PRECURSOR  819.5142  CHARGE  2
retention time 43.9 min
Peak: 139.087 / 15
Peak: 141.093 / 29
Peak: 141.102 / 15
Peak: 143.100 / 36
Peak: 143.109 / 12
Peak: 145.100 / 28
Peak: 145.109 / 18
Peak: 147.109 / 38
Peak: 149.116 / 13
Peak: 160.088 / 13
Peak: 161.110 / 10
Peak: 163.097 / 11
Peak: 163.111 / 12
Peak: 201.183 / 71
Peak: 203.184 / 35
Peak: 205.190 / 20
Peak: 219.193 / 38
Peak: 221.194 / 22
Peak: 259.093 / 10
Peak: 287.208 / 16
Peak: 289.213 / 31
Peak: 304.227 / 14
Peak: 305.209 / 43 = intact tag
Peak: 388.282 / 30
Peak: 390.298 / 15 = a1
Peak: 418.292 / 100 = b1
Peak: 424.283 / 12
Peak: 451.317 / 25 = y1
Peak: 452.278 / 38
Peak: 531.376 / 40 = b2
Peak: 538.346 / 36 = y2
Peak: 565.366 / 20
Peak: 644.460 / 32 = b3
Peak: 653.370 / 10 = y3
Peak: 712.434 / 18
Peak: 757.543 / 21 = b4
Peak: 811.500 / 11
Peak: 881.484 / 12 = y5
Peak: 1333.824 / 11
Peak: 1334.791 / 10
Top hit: (+304.21)-IILLVEDSK(+304.21) (prob. 99%)
PTMs: an iTRAQ 8-plex tag on the N-terminus and an iTRAQ 8-plex tag on K9 | Molecular formula: C61[13C]14H132N16[15N]2O21 | Precursor mass error: -5.3 ppm | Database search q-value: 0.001 | Source protein: Two-component response regulator (MAE_12260, B0JT04) | Residues: 11-19 | Neutral mass: 1637.014 Da

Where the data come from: The sample originates from Microcystis aeruginosa. Cells ground in liquid nitrogen, TCA/acetone precipitation, SDT lysis, FASP trypsin digestion, 8-plex iTRAQ labelling, pooled, SCX fractionation into 15 fractions, C18 nanoLC-MS/MS (60 min) on Q Exactive, positive mode, top-10 HCD. Conditions of this sample: strain: FACHB-905; material: cells; medium: BG-11 with varied phosphorus; time: 7 days; mixed conditions: phosphorus 5.4 mg/L (2 replicates), 0.054 mg/L (3 replicates), 0 mg/L (3 replicates); fraction: SCX fraction 6. The enzyme used for digestion was trypsin. Acquisition details: instrument Q Exactive HF, fragmentation HCD.